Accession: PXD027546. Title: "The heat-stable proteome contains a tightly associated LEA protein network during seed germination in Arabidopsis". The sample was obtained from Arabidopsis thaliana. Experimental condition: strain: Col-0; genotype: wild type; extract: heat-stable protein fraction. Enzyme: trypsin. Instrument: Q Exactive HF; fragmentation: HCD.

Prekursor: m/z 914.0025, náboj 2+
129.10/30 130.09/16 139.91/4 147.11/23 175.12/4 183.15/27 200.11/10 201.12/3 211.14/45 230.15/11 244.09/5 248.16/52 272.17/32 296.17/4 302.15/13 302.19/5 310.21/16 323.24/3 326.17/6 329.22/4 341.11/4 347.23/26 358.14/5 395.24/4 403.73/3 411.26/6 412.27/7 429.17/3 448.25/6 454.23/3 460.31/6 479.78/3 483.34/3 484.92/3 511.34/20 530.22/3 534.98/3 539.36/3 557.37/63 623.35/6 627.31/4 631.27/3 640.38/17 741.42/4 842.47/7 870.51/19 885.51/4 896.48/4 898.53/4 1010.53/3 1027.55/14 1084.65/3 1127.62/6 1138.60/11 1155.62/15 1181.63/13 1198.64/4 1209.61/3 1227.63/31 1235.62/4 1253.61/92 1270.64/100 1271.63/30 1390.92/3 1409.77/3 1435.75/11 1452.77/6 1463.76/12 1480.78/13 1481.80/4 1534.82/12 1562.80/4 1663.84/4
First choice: (+43.01)-RLVVETTANQDPLVTK (85%); alternatively none of these (15%)
Chemical formula: C78H135N23O27; Theoretical neutral mass: 1825.9898 Da; Mass error: +0.4 ppm; Share of listed intensity explained: 75%; Backbone bonds with an ion: 13 of 15; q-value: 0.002; Observed mass: 1825.990 Da
Peak assignments: y1 (147.11), y2 (248.16), y3 (347.23), y4 (460.31), y5 (557.37), b1 (200.11), b3 (412.27), b4 (511.34), b5 (640.38), b6 (741.42), b7 (842.47), b9 (1027.55), b10 (1155.62), b11 (1270.64), b13 (1480.78), y1-H2O (129.10), y1-NH3 (130.09), y2-H2O (230.15), y3-H2O (329.22), y5-H2O (539.36), b2-NH3 (296.17), b3-NH3 (395.24), b5-NH3 (623.35), b8-NH3 (896.48), b8-H2O 2+ (448.25), b9-NH3 (1010.53), b10-NH3 (1138.60), b11-NH3 (1253.61), b11-NH3 2+ (627.31), b13-NH3 (1463.76), b14-NH3 (1562.80), a4 (483.34), a10 (1127.62), a13 (1452.77), internal-PL-CO (183.15), internal-VT (201.12), internal-PL (211.14), internal-QD (244.09), internal-PLV (310.21), internal-DPL (326.17), internal-NQD (358.14), internal-PLVT (411.26), internal-QDPL (454.23)